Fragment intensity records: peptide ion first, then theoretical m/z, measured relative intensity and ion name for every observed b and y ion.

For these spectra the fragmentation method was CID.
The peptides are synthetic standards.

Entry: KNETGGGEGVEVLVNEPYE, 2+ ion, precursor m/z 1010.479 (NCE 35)
311.124 8 y2
372.188 1 b3
408.177 77 y3
473.235 2 b4
530.257 1 b5
537.219 9 y4
587.278 2 b6
644.300 3 b7
651.262 21 y5
685.352 2 b14^2
750.330 21 y6
773.342 12 b8
806.894 10 b16^2
830.364 5 b9
855.421 5 b17^2
863.415 50 y7
929.432 35 b10
936.952 29 b18^2
962.483 13 y8
1058.475 19 b11
1091.526 16 y9
1157.543 59 b12
1190.594 2 y10
1247.615 7 y11
1270.627 51 b13
1369.696 100 b14
1376.658 2 y12
1433.679 2 y13
1483.739 28 b15
1490.701 3 y14
1547.722 5 y15
1612.781 89 b16
1648.770 3 y16

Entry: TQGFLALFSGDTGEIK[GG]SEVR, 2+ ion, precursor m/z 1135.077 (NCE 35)
403.230 4 y3
434.203 3 b4
490.262 34 y4
547.287 6 b5
618.325 10 b6
696.342 6 y12^2
731.409 11 b7
732.400 63 y5
769.876 5 y13^2
845.484 44 y6
861.936 9 y15^2
878.477 12 b8
890.449 3 b16^2
918.479 19 y16^2
933.965 1 b17^2
965.509 12 b9
974.527 14 y7
992.013 9 y17^2
998.487 4 b18^2
1020.523 35 y18^2
1022.531 7 b10
1031.548 46 y8
1084.553 4 y19^2
1238.605 6 b12
1247.623 20 y10
1295.627 2 b13
1304.644 67 y11
1391.676 99 y12
1424.669 11 b14
1537.753 14 b15
1538.745 100 y13
1651.829 50 y14
1722.866 36 y15
1779.891 17 b16
1835.950 5 y16
1866.923 1 b17
1995.966 6 b18

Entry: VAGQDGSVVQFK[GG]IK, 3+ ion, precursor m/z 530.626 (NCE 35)
171.113 4 b2
228.134 16 b3
260.197 3 y2
325.205 2 y4^2
356.193 2 b4
389.235 4 y5^2
438.769 8 y6^2
471.220 2 b5
488.303 2 y7^2
502.335 8 y3
560.330 3 y9^2
615.273 2 b7
617.843 4 y10^2
649.403 16 y4
665.841 2 b12^2
681.872 100 y11^2
710.383 54 y12^2
714.342 14 b8
722.383 1 b13^2
745.902 26 y13^2
777.462 13 y5
813.410 3 b9
876.530 3 y6
941.469 2 b10